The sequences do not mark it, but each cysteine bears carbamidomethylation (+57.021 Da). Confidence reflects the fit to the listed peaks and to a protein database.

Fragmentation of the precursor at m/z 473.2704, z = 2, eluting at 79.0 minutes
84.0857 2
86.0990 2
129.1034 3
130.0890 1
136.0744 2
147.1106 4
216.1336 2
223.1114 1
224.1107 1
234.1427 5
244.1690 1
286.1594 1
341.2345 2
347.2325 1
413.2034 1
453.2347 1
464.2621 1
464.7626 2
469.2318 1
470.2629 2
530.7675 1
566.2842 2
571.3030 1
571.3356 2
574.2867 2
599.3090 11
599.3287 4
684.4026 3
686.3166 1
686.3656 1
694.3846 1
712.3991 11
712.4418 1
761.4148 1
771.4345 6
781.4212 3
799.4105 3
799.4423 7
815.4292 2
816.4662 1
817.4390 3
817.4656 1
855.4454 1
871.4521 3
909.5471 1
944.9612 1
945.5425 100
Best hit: LAREELSK (high)
Mods: none
Chemical formula: C40H72N12O14
Calculated mass: 944.5291 Da
Error: -3.0 ppm
Cleavages seen: 6 of 7
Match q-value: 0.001
Neutral mass: 944.526 Da
Fragment matches:
m/z 86.0990: imm. L/I
m/z 129.1034: y1-H2O
m/z 147.1106: y1
m/z 216.1336: y2-H2O
m/z 234.1427: y2
m/z 341.2345: b3
m/z 347.2325: y3
m/z 464.2621: precursor-H2O^2
m/z 464.7626: precursor-NH3^2
m/z 470.2629: b4
m/z 599.3090: b5
m/z 684.4026: a6
m/z 694.3846: b6-H2O
m/z 712.3991: b6
m/z 761.4148: y6
m/z 771.4345: a7
m/z 781.4212: b7-H2O
m/z 799.4423: b7
m/z 815.4292: y7-NH3
m/z 945.5425: precursor

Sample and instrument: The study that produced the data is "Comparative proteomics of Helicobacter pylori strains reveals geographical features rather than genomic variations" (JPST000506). Sample conditions: organism: Helicobacter pylori. Cleaved with trypsin.